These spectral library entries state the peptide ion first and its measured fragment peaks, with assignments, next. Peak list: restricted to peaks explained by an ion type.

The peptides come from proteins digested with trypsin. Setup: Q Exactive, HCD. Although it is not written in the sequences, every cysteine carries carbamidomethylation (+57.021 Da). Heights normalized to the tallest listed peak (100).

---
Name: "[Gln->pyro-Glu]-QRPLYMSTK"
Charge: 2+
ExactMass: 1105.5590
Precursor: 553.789
peakList:
  84.045: 9  # a1
  84.081: 64  # immonium K-NH3
  86.097: 55  # immonium L/I
  101.072: 8  # immonium Q
  104.053: 24  # immonium M
  112.087: 8  # immonium R-NH3
  129.102: 100  # y1-H2O
  130.086: 44  # y1-NH3
  136.076: 68  # immonium Y
  147.113: 57  # y1
  230.149: 9  # y2-H2O
  240.147: 10  # a2
  248.160: 23  # y2
  268.140: 34  # b2
  335.192: 18  # y3
  466.232: 7  # y4
  478.277: 10  # b4
  544.783: 11  # precursor-H2O 2+
  613.344: 6  # a5
  624.311: 7  # b5-NH3
  629.298: 6  # y5
  641.341: 25  # b5
  744.383: 11  # a6
  772.380: 17  # b6
  841.402: 15  # b7-H2O
  842.382: 15  # b7-NH3
  859.411: 14  # b7
  932.469: 12  # a8
  960.465: 8  # b8
Reliability: 99%